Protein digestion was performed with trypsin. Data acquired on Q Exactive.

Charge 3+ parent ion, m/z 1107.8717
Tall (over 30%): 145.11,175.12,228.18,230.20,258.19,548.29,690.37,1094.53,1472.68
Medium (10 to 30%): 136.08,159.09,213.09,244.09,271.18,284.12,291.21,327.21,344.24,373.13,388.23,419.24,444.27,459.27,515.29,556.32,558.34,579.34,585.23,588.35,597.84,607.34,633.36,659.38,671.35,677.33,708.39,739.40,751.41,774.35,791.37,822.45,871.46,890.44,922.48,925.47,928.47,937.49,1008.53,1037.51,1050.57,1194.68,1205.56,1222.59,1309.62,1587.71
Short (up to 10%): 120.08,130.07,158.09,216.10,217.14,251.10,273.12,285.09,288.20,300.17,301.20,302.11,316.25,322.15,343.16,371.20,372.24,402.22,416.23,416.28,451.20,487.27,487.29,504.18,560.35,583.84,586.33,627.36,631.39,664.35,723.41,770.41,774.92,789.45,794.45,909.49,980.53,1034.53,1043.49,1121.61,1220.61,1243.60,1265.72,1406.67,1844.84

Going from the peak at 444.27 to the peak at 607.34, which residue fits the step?
Observed difference: 163.07. Matching residue: tyrosine (Y). Residue mass: 163.06.

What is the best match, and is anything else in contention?
[+144.1021]-LWYTVDK[+144.1021]APDAWDYSQGFVNEEMIR [firm]

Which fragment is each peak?
- whole tag, 145.11
- b1, 258.19
- y1, 175.12
- y9, 1094.53
- b4-H2O, 690.37
- y4, 548.29
- y12, 1472.68
- a1, 230.20
- b2, 444.27
- y6, 791.37
- b3, 607.34
- b6, 922.48
- y11, 1309.62
- y3, 419.24
- y7, 890.44
- Imm-W, 159.09
- internal DK[+144.1021]AP, 556.32
- a3, 579.34
- b7 2+, 597.84
- b10 2+, 739.40
- internal TVDK[+144.1021], 588.35
- b8 2+, 633.36
- y8, 1037.51
- y10, 1222.59
- Imm-Y, 136.08
- internal APD, 284.12
- y13, 1587.71
- b7, 1194.68
- internal PD, 213.09
- internal PDAWD, 585.23
- internal DK[+144.1021]A, 459.27
- y5, 677.33
- internal VDK[+144.1021]A, 558.34
- internal NE, 244.09
- y6-NH3, 774.35
- b13 2+, 925.47
- internal DK[+144.1021], 388.23
- b4, 708.39
- y2-NH3, 271.18
- internal K[+144.1021]A, 344.24
- y10-NH3, 1205.56
- Imm-F, 120.08
- y2, 288.20
- b8, 1265.72
- internal WD, 302.11
- internal SQ, 216.10
- b5-H2O, 789.45
- y1-NH3, 158.09
- internal NEEM, 504.18
- y15, 1844.84
- a2, 416.28
- y3-NH3, 402.22
- internal K[+144.1021]A-CO, 316.25
- internal YS, 251.10
- b11 2+, 774.92
- internal SQG, 273.12
- internal WYT, 451.20
- internal VNE, 343.16

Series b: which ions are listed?
b1, b2, b3, b4, b6, b7, b8, b10, b11 and b13.

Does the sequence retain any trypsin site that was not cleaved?
1 missed, following K7.

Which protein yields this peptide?
NADH-cytochrome b5 reductase 3 (Cyb5r3, Q9DCN2), residues 235 to 259.